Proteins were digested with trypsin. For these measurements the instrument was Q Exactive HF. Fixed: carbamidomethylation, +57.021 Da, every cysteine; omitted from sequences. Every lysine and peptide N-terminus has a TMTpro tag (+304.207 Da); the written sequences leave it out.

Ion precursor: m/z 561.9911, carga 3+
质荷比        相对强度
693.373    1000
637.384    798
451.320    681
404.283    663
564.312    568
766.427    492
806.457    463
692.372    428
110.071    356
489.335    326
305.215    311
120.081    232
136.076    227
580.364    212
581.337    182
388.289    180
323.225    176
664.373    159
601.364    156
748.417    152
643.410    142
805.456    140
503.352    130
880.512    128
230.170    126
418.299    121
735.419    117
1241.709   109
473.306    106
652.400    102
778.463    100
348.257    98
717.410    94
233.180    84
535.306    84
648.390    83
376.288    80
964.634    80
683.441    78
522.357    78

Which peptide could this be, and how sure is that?
  VCQILEGEK	99%

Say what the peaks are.
305.215 (tag ion), 376.288 (a1), 404.283 (b1), 451.320 (y1), 564.312 (b2), 580.364 (y2), 637.384 (y3), 664.373 (a3), 692.372 (b3), 748.417 (y4-18), 766.427 (y4), 805.456 (b4)

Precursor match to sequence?
Theoretical m/z 561.9914; mass error -0.5 ppm.

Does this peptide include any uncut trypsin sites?
Zero.

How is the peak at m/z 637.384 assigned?
m/z 637.384 = y3; the last 3 residues (GEK), charge 1+.